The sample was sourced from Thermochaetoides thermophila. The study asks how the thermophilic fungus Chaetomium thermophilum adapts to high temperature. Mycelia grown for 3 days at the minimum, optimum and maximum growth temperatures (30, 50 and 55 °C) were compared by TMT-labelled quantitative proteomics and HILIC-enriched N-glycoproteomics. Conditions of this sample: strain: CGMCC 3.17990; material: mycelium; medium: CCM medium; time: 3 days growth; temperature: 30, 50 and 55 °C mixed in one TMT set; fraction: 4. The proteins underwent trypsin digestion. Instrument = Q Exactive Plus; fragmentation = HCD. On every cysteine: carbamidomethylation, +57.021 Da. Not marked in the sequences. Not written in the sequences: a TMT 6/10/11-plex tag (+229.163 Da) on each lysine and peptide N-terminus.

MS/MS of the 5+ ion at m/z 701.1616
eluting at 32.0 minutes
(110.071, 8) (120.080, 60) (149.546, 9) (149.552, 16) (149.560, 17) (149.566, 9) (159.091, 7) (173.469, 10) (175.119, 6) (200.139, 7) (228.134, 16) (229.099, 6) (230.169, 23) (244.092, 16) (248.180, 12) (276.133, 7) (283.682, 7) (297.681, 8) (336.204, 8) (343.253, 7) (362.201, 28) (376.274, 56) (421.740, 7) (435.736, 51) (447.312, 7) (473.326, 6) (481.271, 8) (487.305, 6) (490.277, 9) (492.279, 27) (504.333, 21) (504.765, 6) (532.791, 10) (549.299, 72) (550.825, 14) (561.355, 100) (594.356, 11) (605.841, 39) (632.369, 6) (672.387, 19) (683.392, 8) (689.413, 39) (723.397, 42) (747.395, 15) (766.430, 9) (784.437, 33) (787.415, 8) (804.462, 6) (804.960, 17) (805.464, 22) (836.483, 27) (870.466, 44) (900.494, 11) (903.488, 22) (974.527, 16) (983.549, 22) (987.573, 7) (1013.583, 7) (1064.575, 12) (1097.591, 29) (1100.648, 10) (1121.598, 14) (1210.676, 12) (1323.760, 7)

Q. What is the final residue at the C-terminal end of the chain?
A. The residue is lysine (K).

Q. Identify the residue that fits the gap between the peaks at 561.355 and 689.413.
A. They sit 128.058 apart, and that matches glutamine (Q) (residue mass 128.059).

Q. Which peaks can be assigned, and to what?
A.
mz,ion
110.071,Imm-H
120.080,Imm-F
200.139,internal-NL-CO
228.134,internal-NL
229.099,internal-PM
230.169,cleaved tag
244.092,internal-NE
276.133,internal-FQ
297.681,b3++
362.201,b4++
376.274,y1
435.736,b5++
481.271,b2
487.305,y2-NH3
492.279,b6++
504.333,y2
532.791,y7++
549.299,b7++
561.355,y3
594.356,b3
605.841,b8++
672.387,y4-NH3
689.413,y4
723.397,b4
836.483,y5
870.466,b5
983.549,b6
1064.575,y7
1097.591,b7
1121.598,y8
1210.676,b8
1323.760,b9

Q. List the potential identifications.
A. HNLEFINILNEDGTLNENAGPMFQGQK
Est. probability: 99%

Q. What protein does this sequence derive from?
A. Valine--tRNA ligase, mitochondrial (CTHT_0011860, G0S102, Chaetomium thermophilum), residues 375 to 401.

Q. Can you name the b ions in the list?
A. b2, b3, b4, b5, b6, b7, b8 and b9.

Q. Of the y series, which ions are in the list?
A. y1, y2, y3, y4, y5, y7 and y8.